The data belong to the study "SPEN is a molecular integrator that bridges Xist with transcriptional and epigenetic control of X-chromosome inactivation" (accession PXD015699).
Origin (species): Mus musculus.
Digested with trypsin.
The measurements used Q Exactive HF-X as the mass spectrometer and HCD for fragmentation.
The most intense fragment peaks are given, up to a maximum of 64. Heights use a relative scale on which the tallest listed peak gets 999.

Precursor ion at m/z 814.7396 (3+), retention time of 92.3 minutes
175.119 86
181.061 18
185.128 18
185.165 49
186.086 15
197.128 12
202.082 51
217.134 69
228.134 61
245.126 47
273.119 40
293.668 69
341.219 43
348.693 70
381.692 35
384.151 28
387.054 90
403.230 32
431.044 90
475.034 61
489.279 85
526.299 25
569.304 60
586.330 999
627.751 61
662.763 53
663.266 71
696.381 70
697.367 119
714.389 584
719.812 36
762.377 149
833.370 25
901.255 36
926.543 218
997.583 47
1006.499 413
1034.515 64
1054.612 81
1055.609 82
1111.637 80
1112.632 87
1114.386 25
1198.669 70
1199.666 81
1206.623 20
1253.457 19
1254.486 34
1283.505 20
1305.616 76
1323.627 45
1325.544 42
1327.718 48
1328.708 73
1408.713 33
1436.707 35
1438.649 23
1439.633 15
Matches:
- EYLERELTMASLPFPFDVER | probable, 90%
Formula: C111H168N26O34S; Precursor error: +1.3 ppm; From protein: 5'-3' exoribonuclease 2 (Xrn2, Q9DBR1); Neutral mass: 2441.197 Da; Order not shown by the fragments: E1-T8, M9-A10, P13-F14, P15-D17, V18-E19
Peak assignments:
ion	m/z
y1	175.119
y6^2	381.692
y3	403.230
y6	762.377
y8	1006.499
b8	1034.515
y10	1206.623
b11-H2O	1305.616
b11	1323.627
a12	1408.713
b12	1436.707